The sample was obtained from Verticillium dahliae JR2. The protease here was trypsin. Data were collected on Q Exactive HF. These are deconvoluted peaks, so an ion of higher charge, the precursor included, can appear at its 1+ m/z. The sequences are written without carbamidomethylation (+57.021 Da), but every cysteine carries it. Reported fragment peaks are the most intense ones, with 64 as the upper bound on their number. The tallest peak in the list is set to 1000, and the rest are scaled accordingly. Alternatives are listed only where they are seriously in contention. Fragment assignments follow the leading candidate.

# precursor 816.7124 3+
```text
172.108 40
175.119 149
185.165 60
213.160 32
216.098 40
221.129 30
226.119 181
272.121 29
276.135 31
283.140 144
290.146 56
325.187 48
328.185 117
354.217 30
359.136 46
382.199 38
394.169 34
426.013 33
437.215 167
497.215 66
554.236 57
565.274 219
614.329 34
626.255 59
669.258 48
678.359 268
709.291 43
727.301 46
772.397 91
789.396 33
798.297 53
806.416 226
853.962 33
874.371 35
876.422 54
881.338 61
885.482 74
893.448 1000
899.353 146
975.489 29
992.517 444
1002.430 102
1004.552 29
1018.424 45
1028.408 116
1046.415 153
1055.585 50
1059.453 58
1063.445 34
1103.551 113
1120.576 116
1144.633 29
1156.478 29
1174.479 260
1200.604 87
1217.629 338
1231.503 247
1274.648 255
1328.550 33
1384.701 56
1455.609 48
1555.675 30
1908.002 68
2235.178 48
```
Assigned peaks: y1 = 175.119, y2 = 290.146, y3 = 437.215, y4 = 565.274, y4²⁺ = 283.140, y5 = 678.359, y6 = 806.416, y7 = 893.448, y8 = 992.517, y9 = 1120.576, y10 = 1217.629, y11 = 1274.648, b5 = 554.236, b6 = 669.258, b8 = 899.353, b9 = 1046.415, b10 = 1174.479, b11 = 1231.503, b12 = 1328.550, b14 = 1555.675, y6-NH3 = 789.396, y7-NH3 = 876.422, y8-NH3 = 975.489, y9-NH3 = 1103.551, y10-NH3 = 1200.604, y12-H2O = 1384.701, b8-H2O = 881.338, b9-H2O = 1028.408, b10-H2O = 1156.478, a9 = 1018.424, SQ internal = 216.098, PQ internal = 226.119, FQ internal = 276.135, PQV internal = 325.187, DPFH internal = 497.215, PFHDE internal = 626.255, PFHDET internal = 727.301
ID: GDPFHDETFQGPQVSQLQFDR 0.99
Modified residues: none; Elemental formula: C108H154N30O36; Explained intensity: 81%; Cleavages seen: 15 of 20; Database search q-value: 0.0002; Source protein: Aldehyde dehydrogenase (BJF96_g7982, A0A2J8BVM0); Order taken from the database: G1-H5, E7-T8